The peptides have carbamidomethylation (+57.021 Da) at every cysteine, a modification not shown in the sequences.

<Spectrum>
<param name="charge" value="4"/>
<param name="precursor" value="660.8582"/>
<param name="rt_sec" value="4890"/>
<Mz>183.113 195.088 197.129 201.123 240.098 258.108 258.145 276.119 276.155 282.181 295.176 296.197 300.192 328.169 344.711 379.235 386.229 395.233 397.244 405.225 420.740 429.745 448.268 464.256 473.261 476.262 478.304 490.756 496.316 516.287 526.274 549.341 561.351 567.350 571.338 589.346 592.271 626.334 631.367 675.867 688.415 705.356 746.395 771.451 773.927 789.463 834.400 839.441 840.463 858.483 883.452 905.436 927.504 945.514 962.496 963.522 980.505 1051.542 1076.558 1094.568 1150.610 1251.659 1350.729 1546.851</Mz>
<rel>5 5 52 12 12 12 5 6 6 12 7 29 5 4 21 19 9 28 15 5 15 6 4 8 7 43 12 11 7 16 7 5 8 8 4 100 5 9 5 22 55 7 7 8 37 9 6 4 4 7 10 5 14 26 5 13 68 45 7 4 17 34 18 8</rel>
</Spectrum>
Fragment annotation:
276.155 → y2
631.367 → y5
746.395 → y6
883.452 → y7
980.505 → y8
490.756 → y8^2
1051.542 → y9
526.274 → y9^2
1150.610 → y10
1251.659 → y11
626.334 → y11^2
1350.729 → y12
675.867 → y12^2
1546.851 → y14
773.927 → y14^2
516.287 → y14^3
839.441 → y15^2
195.088 → b2
405.225 → b4
476.262 → b5
589.346 → b6
295.176 → b6^2
688.415 → b7
344.711 → b7^2
789.463 → b8
395.233 → b8^2
963.522 → b10
1094.568 → b11
258.145 → y2-H2O
962.496 → y8-H2O
571.338 → b6-H2O
771.451 → b8-H2O
386.229 → b8-H2O^2
858.483 → b9-H2O
429.745 → b9-H2O^2
945.514 → b10-H2O
473.261 → b10-H2O^2
1076.558 → b11-H2O
448.268 → a5
561.351 → a6
183.113 → VT-H2O internal
197.129 → PV internal
201.123 → VT internal
258.108 → TSS-H2O internal
276.119 → TSS internal
282.181 → PLA internal
296.197 → PVV internal
300.192 → VVT internal
328.169 → MPV internal
397.244 → PVVT internal
496.316 → PVVTV internal
567.350 → PVVTVA internal
592.271 → PHDEL internal
705.356 → PHDELL internal
Likeliest peptide: HGPLALVTSSMPVVTVAPHDELLEK
Match probability: 99%
Mods: none | Formula: C118H194N30O36S | Theoretical neutral mass: 2639.3993 Da | Share of listed intensity explained: 90% | Bonds covered: 17 of 24 | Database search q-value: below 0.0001 | Neutral mass: 2639.404 Da | Order not fixed by the main ion series: H1-G2, P3-L4, P12-V13, E21-L23, E24-K25

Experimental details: The material is from Myxococcus xanthus DK 1622. Sample details: strain: DK1622 derivative. The digestion used trypsin. Spectra from Q Exactive.